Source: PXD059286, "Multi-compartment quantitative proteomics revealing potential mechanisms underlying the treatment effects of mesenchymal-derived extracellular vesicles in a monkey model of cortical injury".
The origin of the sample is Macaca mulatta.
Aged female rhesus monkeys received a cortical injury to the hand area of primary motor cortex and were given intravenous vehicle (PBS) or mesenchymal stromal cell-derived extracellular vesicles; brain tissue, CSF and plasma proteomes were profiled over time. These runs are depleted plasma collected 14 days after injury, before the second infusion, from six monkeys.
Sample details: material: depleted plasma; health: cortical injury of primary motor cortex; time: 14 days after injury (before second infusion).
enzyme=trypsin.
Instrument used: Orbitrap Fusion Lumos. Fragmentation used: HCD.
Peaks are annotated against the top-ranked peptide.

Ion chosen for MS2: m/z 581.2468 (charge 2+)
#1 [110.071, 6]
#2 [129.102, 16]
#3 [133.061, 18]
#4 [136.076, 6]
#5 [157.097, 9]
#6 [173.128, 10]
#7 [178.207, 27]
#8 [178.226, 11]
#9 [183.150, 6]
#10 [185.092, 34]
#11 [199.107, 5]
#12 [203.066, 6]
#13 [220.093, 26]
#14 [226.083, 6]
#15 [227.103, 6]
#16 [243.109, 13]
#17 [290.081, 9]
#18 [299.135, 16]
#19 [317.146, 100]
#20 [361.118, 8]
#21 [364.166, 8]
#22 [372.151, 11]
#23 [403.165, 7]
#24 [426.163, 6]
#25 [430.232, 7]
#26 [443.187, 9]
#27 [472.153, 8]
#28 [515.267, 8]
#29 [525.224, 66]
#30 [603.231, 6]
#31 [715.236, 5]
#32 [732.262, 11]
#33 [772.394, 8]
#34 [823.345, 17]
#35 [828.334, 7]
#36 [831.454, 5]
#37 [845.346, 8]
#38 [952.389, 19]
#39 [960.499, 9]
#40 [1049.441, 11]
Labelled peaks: {"y(3)": 317.15, "internal-PS": 185.09, "y(2)": 220.09, "y(1)": 133.06, "y(3)-18": 299.14, "b(2)": 243.11, "b(6)": 732.26, "b(3)": 372.15, "internal-PS-28": 157.10, "internal-C(+57.02)E": 290.08, "b(4)": 443.19, "b(7)": 845.35, "internal-EAC(+57.02)": 361.12, "y(4)": 430.23, "internal-C(+57.02)EL": 403.17, "b(4)-17": 426.16, "b(2)-17": 226.08, "y(2)-17": 203.07, "b(6)-17": 715.24}
First choice: NQEAC(+57.02)ELPSN (almost certain, 99%)
Modified residues: carbamidomethylation on C5; Monoisotopic mass: 1160.4768 Da; Mass error: +1.9 ppm; Matched intensity: 54%; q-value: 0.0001; Measured neutral mass: 1160.479 Da; Residues the ladder does not order: N1-Q2, C5-E6